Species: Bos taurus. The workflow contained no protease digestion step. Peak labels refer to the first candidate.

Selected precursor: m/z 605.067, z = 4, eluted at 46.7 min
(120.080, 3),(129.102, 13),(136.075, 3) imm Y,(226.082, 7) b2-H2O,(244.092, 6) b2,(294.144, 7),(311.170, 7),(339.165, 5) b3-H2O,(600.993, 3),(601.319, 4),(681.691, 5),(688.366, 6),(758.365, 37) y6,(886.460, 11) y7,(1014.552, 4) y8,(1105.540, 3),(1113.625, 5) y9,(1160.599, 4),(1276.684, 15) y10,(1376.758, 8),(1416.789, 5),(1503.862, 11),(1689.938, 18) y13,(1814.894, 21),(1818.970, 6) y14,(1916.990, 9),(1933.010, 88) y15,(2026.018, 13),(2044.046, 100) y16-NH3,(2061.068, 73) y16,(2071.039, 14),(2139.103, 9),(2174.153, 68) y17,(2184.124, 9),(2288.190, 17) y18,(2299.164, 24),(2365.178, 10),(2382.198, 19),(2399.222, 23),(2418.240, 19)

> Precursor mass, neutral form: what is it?
The neutral mass is 2416.239 Da, from (m/z − 1.00728) × 4.

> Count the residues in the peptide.
A total of 19 residues.

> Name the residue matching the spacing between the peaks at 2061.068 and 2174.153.
The gap equals 113.085 and corresponds to leucine or isoleucine (L/I), which has a residue mass of 113.084.

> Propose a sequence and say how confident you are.
* ENIQNEWKVYVKKPLDREE [0.99]

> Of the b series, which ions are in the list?
b2.

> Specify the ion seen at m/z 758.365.
m/z 758.365 = y6; the last 6 residues (PLDREE), charge 1+.